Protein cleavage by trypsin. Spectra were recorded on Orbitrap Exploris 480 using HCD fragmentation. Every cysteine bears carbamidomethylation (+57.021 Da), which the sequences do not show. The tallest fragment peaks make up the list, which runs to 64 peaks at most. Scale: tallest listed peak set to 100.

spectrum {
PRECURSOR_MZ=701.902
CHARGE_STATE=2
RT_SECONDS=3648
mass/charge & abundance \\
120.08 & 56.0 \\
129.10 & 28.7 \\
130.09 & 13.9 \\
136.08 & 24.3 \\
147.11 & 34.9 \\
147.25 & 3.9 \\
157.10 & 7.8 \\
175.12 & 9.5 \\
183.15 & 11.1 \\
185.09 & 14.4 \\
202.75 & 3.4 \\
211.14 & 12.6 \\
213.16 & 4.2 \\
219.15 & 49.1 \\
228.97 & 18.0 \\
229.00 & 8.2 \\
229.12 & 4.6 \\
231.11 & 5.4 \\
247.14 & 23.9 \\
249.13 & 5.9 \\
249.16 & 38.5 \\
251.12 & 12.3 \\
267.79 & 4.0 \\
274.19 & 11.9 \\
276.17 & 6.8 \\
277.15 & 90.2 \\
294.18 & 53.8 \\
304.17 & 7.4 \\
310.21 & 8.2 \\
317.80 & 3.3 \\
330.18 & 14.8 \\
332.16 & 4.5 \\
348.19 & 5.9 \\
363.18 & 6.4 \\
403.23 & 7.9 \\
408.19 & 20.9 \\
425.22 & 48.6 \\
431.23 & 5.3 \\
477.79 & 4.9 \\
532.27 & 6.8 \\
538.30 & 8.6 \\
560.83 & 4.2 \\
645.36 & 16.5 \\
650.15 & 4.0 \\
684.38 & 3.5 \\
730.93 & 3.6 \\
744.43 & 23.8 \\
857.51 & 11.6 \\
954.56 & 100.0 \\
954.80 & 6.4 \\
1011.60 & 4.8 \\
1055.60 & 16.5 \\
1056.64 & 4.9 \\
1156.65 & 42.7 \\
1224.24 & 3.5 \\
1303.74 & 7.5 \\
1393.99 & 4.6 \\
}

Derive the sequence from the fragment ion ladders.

Precursor m/z 701.902 at 2+ works out to 1401.789 Da neutral mass.

The y-ion series, read from the C-terminus, with a start of 19.018 (water plus a proton):
y1 175.12: +156.10 = R
y2 274.19: +99.07 = V
y3 403.23: +129.04 = E
y4 532.27: +129.04 = E
y5 645.36: +113.09 = L/I
y6 744.43: +99.07 = V
y7 857.51: +113.08 = L/I
y8 954.56: +97.05 = P
y9 1055.60: +101.04 = T
y10 1156.65: +101.05 = T
Whole peptide (MH+) minus the last y ion: 246.15 = a gap, perhaps F + V

b-ion ladder, read starting at the N-terminus, from a single proton (1.007):
b2 247.14: +246.13 = a gap, perhaps F + V
b3 348.19: +101.05 = T

These steps get as far as <246.13>TTPLVLEEVR, leaving the gaps open. L is written for L/I.

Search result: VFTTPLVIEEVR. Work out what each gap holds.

246.13 = VF (calculated 246.137)
The whole peptide comes to 1401.787 Da, against 1401.789 measured.

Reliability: 99%
Identified fragments: {"175.12": "y1", "274.19": "y2", "403.23": "y3", "532.27": "y4", "645.36": "y5", "744.43": "y6", "857.51": "y7", "954.56": "y8", "477.79": "y8^2", "1055.60": "y9", "1156.65": "y10", "1303.74": "y11", "247.14": "b2", "348.19": "b3", "330.18": "b3-H2O", "431.23": "b4-H2O", "219.15": "a2", "183.15": "int PL-CO", "211.14": "int PL", "213.16": "int LV", "310.21": "int PLV", "120.08": "Imm-F"}